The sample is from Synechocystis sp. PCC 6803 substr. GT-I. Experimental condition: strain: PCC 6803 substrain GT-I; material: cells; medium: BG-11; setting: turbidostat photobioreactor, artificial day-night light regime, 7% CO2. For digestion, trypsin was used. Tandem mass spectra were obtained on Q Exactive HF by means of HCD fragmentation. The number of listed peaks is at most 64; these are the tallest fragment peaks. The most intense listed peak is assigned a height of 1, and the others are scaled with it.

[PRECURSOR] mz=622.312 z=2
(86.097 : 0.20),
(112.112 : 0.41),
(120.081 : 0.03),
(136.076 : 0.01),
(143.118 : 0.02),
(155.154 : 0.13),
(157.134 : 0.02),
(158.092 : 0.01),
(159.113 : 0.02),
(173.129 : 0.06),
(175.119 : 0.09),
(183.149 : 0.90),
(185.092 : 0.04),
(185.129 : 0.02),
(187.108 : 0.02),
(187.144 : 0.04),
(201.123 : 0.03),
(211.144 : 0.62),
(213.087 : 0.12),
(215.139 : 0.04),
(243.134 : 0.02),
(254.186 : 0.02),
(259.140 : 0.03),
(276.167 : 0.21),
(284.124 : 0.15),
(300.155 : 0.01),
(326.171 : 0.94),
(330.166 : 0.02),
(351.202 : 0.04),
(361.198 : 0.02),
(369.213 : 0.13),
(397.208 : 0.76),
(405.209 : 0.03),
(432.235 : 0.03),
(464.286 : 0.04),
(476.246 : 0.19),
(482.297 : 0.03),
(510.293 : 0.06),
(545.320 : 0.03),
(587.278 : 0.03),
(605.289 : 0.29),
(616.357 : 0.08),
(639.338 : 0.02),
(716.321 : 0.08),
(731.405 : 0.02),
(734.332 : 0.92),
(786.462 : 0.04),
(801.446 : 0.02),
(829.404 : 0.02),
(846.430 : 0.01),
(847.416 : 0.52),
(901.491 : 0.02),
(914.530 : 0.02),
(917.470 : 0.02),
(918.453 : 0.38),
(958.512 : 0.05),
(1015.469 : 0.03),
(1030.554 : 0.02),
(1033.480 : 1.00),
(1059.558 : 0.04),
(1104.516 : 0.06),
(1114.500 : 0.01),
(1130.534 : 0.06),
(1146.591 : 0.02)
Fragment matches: 86.097 (imm. L/I); 112.112 (a1); 157.134 (int. AI-CO); 158.092 (y1-NH3); 175.119 (y1); 183.149 (a2); 185.129 (int. AI); 211.144 (b2); 215.139 (int. IE-CO); 243.134 (int. IE); 259.140 (y2-NH3); 276.167 (y2); 300.155 (int. DAI); 326.171 (b3); 369.213 (a4); 397.208 (b4); 405.209 (y3); 476.246 (y4); 482.297 (a5); 510.293 (b5); 587.278 (y5-H2O); 605.289 (y5); 639.338 (b6); 716.321 (y6-H2O); 734.332 (y6); 829.404 (y7-H2O); 847.416 (y7); 918.453 (y8); 1015.469 (y9-H2O); 1033.480 (y9); 1104.516 (y10)
Rank 1: [Delta:H(2)C(2)]-IADAIEEAETR (confidence 0.85)
PTMs: an acetaldehyde adduct on the N-terminus
Share of listed intensity explained: 86%
Backbone bonds with an ion: 10 of 10
Source protein: ATP synthase subunit b (atpF, P27181)
Measured neutral mass: 1242.609 Da
Stretches of unproven order: none